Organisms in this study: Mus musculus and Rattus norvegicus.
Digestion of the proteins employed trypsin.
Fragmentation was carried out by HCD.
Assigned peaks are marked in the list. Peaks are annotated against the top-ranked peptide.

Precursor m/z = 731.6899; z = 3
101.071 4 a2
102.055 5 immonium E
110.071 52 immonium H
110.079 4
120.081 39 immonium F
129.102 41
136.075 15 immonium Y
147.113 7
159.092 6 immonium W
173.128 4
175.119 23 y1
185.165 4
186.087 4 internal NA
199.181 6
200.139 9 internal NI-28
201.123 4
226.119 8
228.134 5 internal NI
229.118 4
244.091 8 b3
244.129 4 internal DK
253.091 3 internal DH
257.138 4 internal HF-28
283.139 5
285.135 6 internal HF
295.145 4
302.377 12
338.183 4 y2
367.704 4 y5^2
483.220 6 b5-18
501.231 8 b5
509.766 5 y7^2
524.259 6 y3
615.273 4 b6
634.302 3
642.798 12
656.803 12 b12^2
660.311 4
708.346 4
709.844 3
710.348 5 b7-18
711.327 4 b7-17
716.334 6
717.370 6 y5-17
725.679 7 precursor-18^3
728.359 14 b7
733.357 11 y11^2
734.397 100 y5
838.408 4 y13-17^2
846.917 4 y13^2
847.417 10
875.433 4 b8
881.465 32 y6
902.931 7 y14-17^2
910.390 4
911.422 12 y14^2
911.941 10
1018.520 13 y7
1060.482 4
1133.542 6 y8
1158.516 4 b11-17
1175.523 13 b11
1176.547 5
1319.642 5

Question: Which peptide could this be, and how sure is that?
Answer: AGDKENIFNADHFPLWYR (0.99)

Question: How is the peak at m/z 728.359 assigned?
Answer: The peak at m/z 728.359 is assigned to b7, which represents the first 7 residues (AGDKENI), charge 1+.